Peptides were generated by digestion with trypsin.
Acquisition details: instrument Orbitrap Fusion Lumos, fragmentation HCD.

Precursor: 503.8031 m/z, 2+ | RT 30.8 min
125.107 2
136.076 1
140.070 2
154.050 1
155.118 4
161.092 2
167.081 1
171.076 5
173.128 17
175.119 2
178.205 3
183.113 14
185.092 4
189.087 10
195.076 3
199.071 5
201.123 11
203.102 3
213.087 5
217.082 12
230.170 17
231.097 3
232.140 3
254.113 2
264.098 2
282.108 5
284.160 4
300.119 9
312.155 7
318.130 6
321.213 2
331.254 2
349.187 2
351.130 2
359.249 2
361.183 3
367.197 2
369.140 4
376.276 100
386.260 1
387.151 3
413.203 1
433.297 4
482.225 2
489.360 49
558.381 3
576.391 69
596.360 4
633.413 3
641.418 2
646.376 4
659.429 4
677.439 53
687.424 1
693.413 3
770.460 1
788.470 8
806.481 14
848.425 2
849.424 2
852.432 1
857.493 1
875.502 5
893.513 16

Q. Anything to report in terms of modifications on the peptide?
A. Yes (a TMT 6/10/11-plex tag on K7).

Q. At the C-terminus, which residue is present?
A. K = lysine.

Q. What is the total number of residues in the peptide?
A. It contains 7 residues.

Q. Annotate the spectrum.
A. internal TS-CO 161.09, internal TS-H2O 171.08, a2 173.13, b2-H2O 183.11, internal TS 189.09, internal SE-H2O 199.07, b2 201.12, internal ET-CO 203.10, internal ET-H2O 213.09, internal SE 217.08, cleaved tag 230.17, internal ET 231.10, internal SET-H2O 300.12, b3-H2O 312.16, internal SET 318.13, y1-NH3 359.25, y1 376.28, b4-H2O 413.20, y2 489.36, y3-H2O 558.38, y3 576.39, y4-H2O 659.43, y4 677.44, y5-H2O 788.47, y5 806.48, y6-H2O 875.50, y6 893.51

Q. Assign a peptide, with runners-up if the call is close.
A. LSETSIK[+229.1629]
Reliability: 99%
Alternative assignments: n/a

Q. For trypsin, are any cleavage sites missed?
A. There are none.

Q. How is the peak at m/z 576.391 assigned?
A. The identity of the m/z 576.391 peak is y3: the last 3 residues (SIK), charge 1+.

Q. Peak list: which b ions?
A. b2.